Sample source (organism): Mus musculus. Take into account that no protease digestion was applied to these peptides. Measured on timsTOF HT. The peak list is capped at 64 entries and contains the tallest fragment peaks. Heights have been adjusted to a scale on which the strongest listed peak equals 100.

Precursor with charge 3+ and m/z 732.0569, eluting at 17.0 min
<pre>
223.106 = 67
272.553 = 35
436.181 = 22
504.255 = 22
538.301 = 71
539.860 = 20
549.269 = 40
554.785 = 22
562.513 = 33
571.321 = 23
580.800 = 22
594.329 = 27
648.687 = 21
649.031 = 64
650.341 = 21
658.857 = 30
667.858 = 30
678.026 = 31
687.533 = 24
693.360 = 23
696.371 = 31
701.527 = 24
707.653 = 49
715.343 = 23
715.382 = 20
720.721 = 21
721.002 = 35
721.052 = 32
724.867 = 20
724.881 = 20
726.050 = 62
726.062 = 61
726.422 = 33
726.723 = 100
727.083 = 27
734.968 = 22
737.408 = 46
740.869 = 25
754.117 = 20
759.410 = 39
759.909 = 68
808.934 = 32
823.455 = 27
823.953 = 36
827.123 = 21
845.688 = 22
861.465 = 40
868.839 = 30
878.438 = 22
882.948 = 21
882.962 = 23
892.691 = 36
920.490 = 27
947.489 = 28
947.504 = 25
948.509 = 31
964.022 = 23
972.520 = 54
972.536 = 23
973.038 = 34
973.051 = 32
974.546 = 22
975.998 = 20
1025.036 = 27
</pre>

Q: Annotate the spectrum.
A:
ion	m/z
y10+	947.489
y11++ +K	538.301
y16++	759.410
y17++ +K	823.455
y20++ +GQL	972.536
b4+	436.181
b5+ +L	549.269
b9+	878.438
b13++	667.858
b14++ +G	696.371
b15++ +G	724.881
b17++ +PA	808.934
y20-NH3++	964.022
a2+	223.106
precursor-H2O+++	726.050
y16++ iso1	759.909
y17++ iso1	823.953
y20++ iso1	973.038

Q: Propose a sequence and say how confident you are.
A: SYGQLKSGGQLKSGGPAFGQVK - confident

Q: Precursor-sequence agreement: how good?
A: That is an error of -2.4 ppm, since the calculated m/z is 732.0587.

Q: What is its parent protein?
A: Svs2 protein (Semg1, Q3B802), residues 143 to 164; the same sequence is also encoded elsewhere (other genes: 1).

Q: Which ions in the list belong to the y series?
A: y10, y11, y16, y17 and y20.